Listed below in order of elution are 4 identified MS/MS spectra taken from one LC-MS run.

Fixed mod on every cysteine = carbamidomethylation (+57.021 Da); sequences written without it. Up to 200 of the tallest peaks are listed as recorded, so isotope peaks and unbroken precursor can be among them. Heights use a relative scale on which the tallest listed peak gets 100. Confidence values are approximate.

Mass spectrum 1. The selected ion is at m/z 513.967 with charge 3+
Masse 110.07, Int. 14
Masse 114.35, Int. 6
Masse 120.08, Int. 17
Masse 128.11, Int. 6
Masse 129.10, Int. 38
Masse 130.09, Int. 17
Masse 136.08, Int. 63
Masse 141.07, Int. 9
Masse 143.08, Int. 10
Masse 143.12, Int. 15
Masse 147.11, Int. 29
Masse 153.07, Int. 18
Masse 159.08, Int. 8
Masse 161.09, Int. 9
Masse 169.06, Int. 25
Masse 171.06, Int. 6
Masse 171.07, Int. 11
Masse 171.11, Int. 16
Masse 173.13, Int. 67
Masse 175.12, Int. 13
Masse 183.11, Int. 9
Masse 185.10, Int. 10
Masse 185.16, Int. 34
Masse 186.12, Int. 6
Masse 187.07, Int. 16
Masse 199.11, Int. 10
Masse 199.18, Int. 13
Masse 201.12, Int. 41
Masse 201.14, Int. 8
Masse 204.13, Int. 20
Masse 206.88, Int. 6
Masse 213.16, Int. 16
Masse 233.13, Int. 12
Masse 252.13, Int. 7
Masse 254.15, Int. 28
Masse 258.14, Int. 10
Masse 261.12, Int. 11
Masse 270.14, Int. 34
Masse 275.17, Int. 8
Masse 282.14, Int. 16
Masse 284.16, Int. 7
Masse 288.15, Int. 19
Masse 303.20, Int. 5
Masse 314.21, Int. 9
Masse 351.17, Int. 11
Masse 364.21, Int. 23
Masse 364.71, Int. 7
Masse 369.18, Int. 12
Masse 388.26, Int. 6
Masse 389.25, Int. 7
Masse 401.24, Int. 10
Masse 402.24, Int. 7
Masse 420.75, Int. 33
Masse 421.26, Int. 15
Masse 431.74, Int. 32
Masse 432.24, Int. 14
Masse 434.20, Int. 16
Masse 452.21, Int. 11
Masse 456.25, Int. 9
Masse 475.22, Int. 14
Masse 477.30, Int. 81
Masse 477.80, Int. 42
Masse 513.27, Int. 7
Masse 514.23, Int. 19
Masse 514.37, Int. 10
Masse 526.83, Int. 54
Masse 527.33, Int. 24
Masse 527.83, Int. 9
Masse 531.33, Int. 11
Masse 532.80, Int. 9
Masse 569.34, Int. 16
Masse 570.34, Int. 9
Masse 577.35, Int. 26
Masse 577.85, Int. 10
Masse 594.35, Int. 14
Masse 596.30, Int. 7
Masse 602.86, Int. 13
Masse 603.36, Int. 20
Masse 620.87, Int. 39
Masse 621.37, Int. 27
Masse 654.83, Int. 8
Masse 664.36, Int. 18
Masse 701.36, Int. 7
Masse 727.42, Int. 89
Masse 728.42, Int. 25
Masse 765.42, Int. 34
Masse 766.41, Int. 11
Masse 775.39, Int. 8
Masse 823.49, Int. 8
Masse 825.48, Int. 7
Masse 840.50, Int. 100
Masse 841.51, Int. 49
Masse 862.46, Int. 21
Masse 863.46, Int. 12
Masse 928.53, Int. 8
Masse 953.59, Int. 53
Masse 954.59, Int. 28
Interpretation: EGLSTVIIGRPNVGK
Assignment confidence: very high
Intensity explained: 63%; Order taken from the database: E1-G2, G9-N12
What each peak is:
y1 147.11
y2 204.13
y3 303.20
y7 727.42
y7++ 364.21
y8 840.50
y8++ 420.75
y9 953.59
y9++ 477.30
y10++ 526.83
y11++ 577.35
y12++ 620.87
b2 187.07
y1-H2O 129.10
y1-NH3 130.09
y2-H2O 186.12
b2-H2O 169.06
b3-H2O 282.14
b4-H2O 369.18
a2 159.08
internal GL-CO 143.12
internal GL 171.11
internal LS-CO 173.13
internal LS-H2O 183.11
internal VI-CO 185.16
internal LS 201.12
internal VI 213.16
internal GLS 258.14
internal STV-H2O 270.14
internal STV 288.15
internal TVI 314.21
internal LSTV 401.24
y7++ M+1 364.71
y8++ M+1 421.26
y9++ M+1 477.80
y10++ M+1 527.33
y10++ M+2 527.83
y12++ M+1 621.37
y7 M+1 728.42
y8 M+1 841.51
y9 M+1 954.59

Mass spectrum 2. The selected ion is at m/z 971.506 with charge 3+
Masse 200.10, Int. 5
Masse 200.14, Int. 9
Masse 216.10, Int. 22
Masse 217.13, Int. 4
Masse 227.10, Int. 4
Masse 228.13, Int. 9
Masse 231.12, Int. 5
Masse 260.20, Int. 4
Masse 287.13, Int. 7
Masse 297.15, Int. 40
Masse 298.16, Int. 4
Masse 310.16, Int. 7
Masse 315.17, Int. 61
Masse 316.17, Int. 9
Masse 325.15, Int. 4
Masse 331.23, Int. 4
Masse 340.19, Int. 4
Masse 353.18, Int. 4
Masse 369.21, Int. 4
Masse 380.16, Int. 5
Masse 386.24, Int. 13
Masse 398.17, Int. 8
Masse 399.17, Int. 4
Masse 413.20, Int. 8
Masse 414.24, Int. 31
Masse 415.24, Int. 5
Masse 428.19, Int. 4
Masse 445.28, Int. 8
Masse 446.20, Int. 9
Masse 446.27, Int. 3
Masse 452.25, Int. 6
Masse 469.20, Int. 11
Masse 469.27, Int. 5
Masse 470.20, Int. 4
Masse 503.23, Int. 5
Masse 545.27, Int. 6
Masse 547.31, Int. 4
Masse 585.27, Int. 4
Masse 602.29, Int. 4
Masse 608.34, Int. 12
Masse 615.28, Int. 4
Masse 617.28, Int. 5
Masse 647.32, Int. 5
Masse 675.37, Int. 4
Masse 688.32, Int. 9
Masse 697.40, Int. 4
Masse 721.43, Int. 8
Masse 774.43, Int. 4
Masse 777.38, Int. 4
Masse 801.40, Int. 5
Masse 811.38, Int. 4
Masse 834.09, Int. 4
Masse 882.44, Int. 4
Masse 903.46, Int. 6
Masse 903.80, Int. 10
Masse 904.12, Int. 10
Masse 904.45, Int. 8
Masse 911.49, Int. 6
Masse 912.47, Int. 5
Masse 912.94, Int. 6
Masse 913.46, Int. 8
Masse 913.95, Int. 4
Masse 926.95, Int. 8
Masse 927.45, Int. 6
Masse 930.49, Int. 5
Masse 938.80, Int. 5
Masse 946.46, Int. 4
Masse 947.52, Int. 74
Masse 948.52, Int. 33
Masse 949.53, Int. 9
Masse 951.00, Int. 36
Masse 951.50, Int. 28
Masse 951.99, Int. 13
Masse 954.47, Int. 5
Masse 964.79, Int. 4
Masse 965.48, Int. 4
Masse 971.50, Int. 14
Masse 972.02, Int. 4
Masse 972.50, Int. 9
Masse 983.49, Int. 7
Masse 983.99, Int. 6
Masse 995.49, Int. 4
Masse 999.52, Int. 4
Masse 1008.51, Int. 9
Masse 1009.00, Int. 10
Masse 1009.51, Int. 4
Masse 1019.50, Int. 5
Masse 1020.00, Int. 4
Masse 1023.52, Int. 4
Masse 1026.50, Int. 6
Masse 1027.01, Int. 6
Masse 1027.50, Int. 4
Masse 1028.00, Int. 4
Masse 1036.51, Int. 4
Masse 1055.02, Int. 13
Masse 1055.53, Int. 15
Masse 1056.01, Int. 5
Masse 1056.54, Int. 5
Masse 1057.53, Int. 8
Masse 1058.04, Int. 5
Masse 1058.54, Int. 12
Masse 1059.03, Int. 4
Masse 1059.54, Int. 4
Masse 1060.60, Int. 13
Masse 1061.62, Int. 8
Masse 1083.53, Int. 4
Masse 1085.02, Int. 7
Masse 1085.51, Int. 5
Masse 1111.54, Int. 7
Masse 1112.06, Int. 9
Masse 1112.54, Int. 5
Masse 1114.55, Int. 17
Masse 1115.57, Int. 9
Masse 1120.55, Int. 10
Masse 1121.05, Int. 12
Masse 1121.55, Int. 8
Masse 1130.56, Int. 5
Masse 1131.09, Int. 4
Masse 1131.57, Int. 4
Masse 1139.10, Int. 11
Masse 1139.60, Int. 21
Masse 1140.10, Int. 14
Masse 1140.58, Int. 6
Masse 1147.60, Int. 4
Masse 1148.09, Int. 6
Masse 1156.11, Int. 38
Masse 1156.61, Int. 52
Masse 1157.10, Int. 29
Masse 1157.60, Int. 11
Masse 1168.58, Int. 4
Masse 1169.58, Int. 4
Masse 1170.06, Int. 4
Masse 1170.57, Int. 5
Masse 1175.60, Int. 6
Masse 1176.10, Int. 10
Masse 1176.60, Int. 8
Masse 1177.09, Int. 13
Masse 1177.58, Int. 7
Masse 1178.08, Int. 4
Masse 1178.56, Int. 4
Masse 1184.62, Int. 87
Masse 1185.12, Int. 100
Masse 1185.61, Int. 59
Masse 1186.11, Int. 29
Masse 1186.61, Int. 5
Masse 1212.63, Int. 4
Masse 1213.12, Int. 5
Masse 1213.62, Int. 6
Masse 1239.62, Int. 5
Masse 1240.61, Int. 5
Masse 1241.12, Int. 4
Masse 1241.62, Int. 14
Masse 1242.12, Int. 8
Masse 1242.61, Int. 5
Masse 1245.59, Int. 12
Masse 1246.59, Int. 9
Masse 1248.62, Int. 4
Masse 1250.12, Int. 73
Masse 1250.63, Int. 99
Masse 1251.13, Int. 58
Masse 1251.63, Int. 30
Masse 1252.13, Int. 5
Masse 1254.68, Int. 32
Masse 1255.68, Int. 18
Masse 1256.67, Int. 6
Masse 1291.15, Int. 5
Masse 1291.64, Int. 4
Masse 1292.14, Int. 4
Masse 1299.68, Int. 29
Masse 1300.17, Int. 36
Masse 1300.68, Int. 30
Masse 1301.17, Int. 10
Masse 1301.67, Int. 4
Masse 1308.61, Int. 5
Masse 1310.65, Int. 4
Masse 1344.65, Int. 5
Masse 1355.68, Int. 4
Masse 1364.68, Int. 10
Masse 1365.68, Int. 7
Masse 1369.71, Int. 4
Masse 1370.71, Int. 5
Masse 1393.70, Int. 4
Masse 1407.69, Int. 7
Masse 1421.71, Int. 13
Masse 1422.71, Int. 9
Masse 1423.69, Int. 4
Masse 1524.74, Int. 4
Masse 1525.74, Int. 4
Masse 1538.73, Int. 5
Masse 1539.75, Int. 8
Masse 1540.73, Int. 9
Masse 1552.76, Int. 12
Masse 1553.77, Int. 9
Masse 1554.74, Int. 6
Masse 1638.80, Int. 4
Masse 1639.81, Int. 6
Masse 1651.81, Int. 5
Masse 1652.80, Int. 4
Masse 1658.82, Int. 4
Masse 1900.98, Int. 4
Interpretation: VSQVMGPVVDVRFEDGHLPEIYNAIK
Assignment confidence: very high
Intensity explained: 65%; Order taken from the database: V1-Q3, P7-V8, V11-E14, G16-H17, P19-E20, I25-K26
What each peak is:
y2 260.20
y3 331.23
y4 445.28
y5 608.34
y6 721.43
y8 947.52
y9 1060.60
y11 1254.68
y12 1369.71
y16 1900.98
y16++ 951.00
y17++ 1008.51
y18++ 1058.04
y20++ 1156.11
y21++ 1184.62
y22++ 1250.12
y23++ 1299.68
b3 315.17
b4 414.24
b5 545.27
b6 602.29
b15 1658.82
b17++ 926.95
b18++ 983.49
y8-NH3 930.49
y17-H2O++ 999.52
y20-NH3++ 1147.60
y21-H2O++ 1175.60
y21-NH3++ 1176.10
y22-NH3++ 1241.62
y23-NH3++ 1291.15
b3-H2O 297.15
b6-NH3 585.27
b10-NH3 995.49
b19-NH3++ 1023.52
a4 386.24
prec+++ 971.50
internal QV-CO 200.14
internal SQ 216.10
internal PE 227.10
internal QV 228.13
internal VM 231.12
internal LPE 340.19
internal SQVM 446.20
internal PEIYNA 688.32
b3-H2O M+1 298.16
b3 M+1 316.17
b4 M+1 415.24
y8 M+1 948.52
y8 M+2 949.53
y16++ M+1 951.50
b18++ M+1 983.99
y17++ M+1 1009.00
y17++ M+2 1009.51
y18++ M+1 1058.54
y9 M+1 1061.62
y20++ M+1 1156.61
y20++ M+2 1157.10
y20++ M+3 1157.60
y21-NH3++ M+1 1176.60
y21++ M+1 1185.12
y21++ M+2 1185.61
y21++ M+3 1186.11
y22-NH3++ M+1 1242.12
y22++ M+1 1250.63
y22++ M+2 1251.13
y22++ M+3 1251.63
y11 M+1 1255.68
y23++ M+1 1300.17
y23++ M+2 1300.68
y23++ M+3 1301.17
y12 M+1 1370.71
Likely co-fragmented peptide: QASQAFPSIDILVNNAAEQHVQTGIEK (3+, m/z 970.17): b2 200.10, b3 287.13, y5 547.31, y6 675.37, y8 911.49

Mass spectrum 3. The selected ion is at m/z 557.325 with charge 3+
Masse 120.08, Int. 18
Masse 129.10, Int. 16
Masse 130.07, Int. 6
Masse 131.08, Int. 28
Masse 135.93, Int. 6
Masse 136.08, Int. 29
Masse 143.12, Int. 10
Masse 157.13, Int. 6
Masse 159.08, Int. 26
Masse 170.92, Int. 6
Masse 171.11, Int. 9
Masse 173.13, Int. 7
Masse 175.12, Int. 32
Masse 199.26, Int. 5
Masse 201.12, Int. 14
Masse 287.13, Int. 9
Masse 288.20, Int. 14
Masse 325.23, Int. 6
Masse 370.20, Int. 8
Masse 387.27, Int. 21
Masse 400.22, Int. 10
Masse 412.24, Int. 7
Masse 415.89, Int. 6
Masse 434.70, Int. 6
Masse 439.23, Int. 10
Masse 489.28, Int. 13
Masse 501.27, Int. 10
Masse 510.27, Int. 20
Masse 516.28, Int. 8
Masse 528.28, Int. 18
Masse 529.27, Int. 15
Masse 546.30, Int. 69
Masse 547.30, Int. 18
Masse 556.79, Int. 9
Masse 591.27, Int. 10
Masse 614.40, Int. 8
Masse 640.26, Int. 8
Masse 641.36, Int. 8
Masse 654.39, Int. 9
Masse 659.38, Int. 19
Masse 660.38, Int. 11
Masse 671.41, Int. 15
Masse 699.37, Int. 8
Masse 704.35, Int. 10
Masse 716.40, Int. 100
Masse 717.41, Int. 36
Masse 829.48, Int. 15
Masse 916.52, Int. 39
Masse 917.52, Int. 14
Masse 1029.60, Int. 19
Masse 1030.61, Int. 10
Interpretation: SAAGLGAILSLGIGNTVR
Assignment confidence: very high
Intensity explained: 68%; Order taken from the database: S1-A2, A3-G4, G6-A7, N15-V17
What each peak is:
y1 175.12
y4 489.28
y5 546.30
y6 659.38
y7 716.40
y8 829.48
y9 916.52
y10 1029.60
b2 159.08
b4 287.13
b5 400.22
b7 528.28
b8 641.36
y7-NH3 699.37
b6-H2O 439.23
b7-H2O 510.27
a2 131.08
internal GL-CO 143.12
internal GL 171.11
internal LS-CO 173.13
internal LS 201.12
y5 M+1 547.30
y6 M+1 660.38
y7 M+1 717.41
y9 M+1 917.52
y10 M+1 1030.61

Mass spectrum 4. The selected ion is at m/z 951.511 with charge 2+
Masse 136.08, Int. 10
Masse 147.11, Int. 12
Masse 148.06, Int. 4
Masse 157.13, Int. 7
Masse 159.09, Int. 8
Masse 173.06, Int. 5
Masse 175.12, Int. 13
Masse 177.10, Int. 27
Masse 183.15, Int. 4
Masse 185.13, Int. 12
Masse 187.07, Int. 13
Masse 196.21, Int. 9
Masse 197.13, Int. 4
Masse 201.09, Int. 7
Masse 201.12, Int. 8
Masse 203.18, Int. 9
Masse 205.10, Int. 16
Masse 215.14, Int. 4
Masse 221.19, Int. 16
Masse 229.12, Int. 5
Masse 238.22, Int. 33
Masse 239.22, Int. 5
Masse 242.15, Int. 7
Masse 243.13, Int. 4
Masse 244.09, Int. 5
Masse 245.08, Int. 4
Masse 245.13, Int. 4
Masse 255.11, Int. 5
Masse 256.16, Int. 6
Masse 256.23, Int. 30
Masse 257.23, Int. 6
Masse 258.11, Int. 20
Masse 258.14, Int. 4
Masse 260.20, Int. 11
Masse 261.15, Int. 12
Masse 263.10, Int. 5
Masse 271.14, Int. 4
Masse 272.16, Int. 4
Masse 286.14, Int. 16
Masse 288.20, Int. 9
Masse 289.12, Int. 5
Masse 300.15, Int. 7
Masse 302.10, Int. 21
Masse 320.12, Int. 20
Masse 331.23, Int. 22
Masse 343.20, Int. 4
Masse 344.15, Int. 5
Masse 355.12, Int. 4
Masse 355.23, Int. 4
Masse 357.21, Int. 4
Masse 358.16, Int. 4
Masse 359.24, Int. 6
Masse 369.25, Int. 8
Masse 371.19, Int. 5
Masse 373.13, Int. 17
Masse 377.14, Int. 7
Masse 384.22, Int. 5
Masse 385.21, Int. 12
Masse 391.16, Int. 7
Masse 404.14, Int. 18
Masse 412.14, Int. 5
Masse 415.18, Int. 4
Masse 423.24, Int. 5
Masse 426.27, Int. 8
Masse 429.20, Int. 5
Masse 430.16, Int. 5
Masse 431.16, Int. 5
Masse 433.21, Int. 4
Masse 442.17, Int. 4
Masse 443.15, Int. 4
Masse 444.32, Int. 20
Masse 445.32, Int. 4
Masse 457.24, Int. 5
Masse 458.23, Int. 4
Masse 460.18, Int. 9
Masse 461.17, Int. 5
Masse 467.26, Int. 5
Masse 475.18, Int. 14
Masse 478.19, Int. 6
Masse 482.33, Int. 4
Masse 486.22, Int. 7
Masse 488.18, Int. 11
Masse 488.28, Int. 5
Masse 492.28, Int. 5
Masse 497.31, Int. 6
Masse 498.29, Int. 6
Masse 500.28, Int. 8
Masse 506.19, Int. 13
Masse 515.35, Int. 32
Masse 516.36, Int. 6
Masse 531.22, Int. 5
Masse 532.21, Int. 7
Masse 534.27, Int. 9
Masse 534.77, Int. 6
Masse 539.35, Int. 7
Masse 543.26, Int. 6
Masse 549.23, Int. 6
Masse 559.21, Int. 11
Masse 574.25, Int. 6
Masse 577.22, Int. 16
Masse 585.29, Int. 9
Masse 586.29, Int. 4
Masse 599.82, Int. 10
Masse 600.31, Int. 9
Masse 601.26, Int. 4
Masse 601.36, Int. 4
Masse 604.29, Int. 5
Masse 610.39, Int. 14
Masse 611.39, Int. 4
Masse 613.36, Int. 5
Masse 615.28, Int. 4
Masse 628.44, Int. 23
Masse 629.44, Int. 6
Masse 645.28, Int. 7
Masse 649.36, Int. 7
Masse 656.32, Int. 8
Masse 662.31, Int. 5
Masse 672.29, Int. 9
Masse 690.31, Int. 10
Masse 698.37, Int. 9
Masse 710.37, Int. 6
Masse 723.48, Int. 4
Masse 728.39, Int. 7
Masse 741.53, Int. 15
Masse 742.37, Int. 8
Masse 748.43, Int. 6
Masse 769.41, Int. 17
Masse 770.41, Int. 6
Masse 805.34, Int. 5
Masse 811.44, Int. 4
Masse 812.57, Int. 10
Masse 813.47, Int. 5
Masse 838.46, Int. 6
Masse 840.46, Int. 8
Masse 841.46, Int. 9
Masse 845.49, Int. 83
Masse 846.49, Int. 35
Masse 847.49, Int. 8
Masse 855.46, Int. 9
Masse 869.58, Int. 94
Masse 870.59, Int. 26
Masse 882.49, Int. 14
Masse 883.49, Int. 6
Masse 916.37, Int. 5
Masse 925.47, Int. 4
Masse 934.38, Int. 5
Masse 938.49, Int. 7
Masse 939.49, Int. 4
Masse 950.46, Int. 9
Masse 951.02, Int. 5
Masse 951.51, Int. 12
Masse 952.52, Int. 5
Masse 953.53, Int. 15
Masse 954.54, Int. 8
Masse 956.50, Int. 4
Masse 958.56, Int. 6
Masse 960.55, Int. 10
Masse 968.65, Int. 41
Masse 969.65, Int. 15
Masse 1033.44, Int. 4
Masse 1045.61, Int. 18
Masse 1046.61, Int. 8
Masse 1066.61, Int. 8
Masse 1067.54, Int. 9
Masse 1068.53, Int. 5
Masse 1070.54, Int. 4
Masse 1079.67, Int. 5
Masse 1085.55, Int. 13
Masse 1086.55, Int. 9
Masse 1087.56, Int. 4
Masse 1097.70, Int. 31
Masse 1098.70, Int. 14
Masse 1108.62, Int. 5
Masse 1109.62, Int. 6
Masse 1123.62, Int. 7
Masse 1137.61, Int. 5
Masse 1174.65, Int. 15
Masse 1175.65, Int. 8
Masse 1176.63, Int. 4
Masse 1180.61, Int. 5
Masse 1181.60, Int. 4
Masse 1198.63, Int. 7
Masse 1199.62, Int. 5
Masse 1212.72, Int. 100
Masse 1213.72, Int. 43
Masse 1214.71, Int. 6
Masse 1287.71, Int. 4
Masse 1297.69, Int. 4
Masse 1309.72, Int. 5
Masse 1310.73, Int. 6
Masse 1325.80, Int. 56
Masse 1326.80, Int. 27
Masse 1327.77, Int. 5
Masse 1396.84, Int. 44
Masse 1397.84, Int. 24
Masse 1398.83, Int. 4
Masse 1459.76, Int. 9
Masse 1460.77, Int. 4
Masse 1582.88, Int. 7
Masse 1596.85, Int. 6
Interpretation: GFDGEALDEVGAIIALALK
Assignment confidence: very high
Intensity explained: 49%; Order taken from the database: G1-F2, G11-A12
What each peak is:
y1 147.11
y2 260.20
y3 331.23
y4 444.32
y5 515.35
y6 628.44
y7 741.53
y9 869.58
y10 968.65
y11 1097.70
y12 1212.72
y13 1325.80
y14 1396.84
b2 205.10
b3 320.12
b4 377.14
b5 506.19
b6 577.22
b7 690.31
b8 805.34
b9 934.38
b10 1033.44
y11-H2O 1079.67
y17-H2O++ 840.46
b5-H2O 488.18
b6-H2O 559.21
b7-H2O 672.29
b9-H2O 916.37
a2 177.10
a5 478.19
a6 549.23
a7 662.31
prec++ 951.51
internal AL-CO 157.13
internal DG 173.06
internal AL 185.13
internal GE 187.07
internal EA 201.09
internal LD-CO 201.12
internal LD 229.12
internal GAI 242.15
internal DE 245.08
internal ALA 256.16
internal GEA 258.11
internal FD 263.10
internal EVG 286.14
internal ALD 300.15
internal DGE 302.10
internal GAII 355.23
internal AIIA 369.25
internal GEAL 371.19
internal DGEA 373.13
internal EALD 429.20
y4 M+1 445.32
y5 M+1 516.36
y6 M+1 629.44
y9 M+1 870.59
y10 M+1 969.65
y11 M+1 1098.70
y12 M+1 1213.72
y13 M+1 1326.80
y14 M+1 1397.84

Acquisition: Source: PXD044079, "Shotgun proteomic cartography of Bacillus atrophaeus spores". The sample originates from Bacillus atrophaeus ATCC 9372. Conditions of this sample: strain: ATCC 9372; material: spores; extract: SDS-PAGE single band, trypsin digest. Cleaved with trypsin. Acquisition instrument: Q Exactive HF.